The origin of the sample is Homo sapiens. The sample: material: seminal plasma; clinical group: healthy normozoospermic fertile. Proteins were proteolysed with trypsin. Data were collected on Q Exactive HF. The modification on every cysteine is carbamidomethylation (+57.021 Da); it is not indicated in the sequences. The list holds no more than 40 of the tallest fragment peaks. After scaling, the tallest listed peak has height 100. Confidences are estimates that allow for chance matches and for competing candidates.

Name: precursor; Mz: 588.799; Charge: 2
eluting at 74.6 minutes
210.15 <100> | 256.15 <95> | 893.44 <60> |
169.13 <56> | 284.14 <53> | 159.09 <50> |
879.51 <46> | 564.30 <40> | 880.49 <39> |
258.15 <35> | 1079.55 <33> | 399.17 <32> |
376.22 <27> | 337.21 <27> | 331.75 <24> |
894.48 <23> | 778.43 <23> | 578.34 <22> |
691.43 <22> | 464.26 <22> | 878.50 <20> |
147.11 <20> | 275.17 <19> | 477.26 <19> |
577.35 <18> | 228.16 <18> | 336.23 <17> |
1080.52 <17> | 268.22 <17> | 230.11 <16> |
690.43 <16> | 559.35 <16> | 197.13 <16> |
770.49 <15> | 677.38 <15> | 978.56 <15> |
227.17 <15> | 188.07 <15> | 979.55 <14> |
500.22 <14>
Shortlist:
#1 PWDTLSTTQK: confident, 99%
Modified residues: none
Theoretical neutral mass: 1175.5823 Da
Share of listed intensity explained: 47%
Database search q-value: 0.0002
Taxon: Homo sapiens
Termini: one end was not made by the enzyme
Interpreted peaks:
- y1, 147.11
- imm W, 159.09
- int. TQ, 230.11
- a2, 256.15
- y2-NH3, 258.15
- y2, 275.17
- b2, 284.14
- y3, 376.22
- b3, 399.17
- y4, 477.26
- b4, 500.22
- y5, 564.30
- y6, 677.38
- y7, 778.43
- y8, 893.44
- y9, 1079.55